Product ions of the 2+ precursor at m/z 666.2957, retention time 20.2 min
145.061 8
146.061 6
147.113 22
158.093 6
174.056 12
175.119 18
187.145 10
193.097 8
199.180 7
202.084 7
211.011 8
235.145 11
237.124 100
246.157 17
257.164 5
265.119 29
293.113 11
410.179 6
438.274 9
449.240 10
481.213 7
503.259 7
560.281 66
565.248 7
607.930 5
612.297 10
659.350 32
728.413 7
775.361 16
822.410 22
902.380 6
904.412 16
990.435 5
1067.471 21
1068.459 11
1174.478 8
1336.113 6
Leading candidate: TYYEYYNSTK - almost certain
Chemical formula: C62H82N12O21
Precursor error: +3.8 ppm
Share of listed intensity explained: 44%
Observed mass: 1330.577 Da
Stretches of unproven order: T1-Y2, N7-T9
Peak assignments: 147.11 y(1) | 202.08 int. NS | 237.12 a(2) | 265.12 b(2) | 293.11 int. YE | 410.18 b(3)-H2O | 449.24 y(4) | 612.30 y(5) | 775.36 y(6) | 904.41 y(7) | 1067.47 y(8)

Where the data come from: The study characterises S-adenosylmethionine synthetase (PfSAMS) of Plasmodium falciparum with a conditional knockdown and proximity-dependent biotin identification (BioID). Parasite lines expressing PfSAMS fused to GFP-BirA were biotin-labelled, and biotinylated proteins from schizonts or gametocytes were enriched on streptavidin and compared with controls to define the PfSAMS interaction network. Recorded for this sample: organism: Plasmodium falciparum; strain: NF54; extract: streptavidin pull-down of biotinylated proteins; method: nanoLC-MS/MS Orbitrap Exploris 480 DDA positive mode. Protein digestion was performed with trypsin. Fragmentation: HCD.